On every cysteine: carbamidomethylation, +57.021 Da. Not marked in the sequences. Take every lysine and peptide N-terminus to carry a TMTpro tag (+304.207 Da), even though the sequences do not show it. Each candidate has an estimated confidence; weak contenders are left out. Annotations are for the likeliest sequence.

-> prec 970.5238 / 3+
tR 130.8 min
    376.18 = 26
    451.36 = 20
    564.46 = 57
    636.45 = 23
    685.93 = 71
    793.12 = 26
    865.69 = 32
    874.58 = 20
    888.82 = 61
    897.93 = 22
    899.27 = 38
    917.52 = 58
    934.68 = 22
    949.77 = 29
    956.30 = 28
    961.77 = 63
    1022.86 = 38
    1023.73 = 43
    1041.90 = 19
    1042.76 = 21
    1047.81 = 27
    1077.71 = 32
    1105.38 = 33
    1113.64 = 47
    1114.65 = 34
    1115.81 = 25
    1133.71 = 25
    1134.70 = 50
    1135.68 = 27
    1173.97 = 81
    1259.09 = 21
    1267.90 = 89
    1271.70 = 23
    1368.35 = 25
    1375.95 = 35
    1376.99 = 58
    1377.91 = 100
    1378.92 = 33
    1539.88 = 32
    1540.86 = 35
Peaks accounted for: 451.36 is y1 +K; 564.46 is y2 +L; 865.69 is y4 +WN[Deamidated]; 1077.71 is y6 +PD; 1134.70 is y7 +G; 1271.70 is y8 +H; 636.45 is y8++; 685.93 is y9++ +V; 793.12 is y11++ +VD; 899.27 is y13++ +PD; 934.68 is y14++ +A; 1105.38 is y17++ +NLN; 1267.90 is y20++ +PEV; 376.18 is b1 +A; 1042.76 is b7; 1113.64 is b8 +A; 1539.88 is b12; 888.82 is b14++ +VH; 1022.86 is b17++ +GPD; 1173.97 is b19++ +WN[Deamidated]; 1114.65 is b8 M+1; 1135.68 is y7 M+1; 1540.86 is b12 M+1
Match: APEVNLNAPDVDVHGPDWN[Deamidated]LK - near certain
Matched intensity: 59%
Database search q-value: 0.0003
Protein's organism: Homo sapiens
Precursor neutral mass: 2908.550 Da
Order not shown by the fragments: P2-V4, N5-N7, P9-D10, V11-D12, P16-D17, W18-N19

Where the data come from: The specimen is from Homo sapiens. Experimental condition: strain: HEK293A; material: cells; extract: streptavidin pulldown of biotinylated proteins; multiplexed conditions: Galphaq(Q209L)-TurboID, Galphaq(wild type)-TurboID, TurboID-CaaX control. Peptides were generated by digestion with trypsin. Fragment spectra were generated by CID and measured on Orbitrap Fusion. MS2 resolution: low (0.5 m/z tolerance).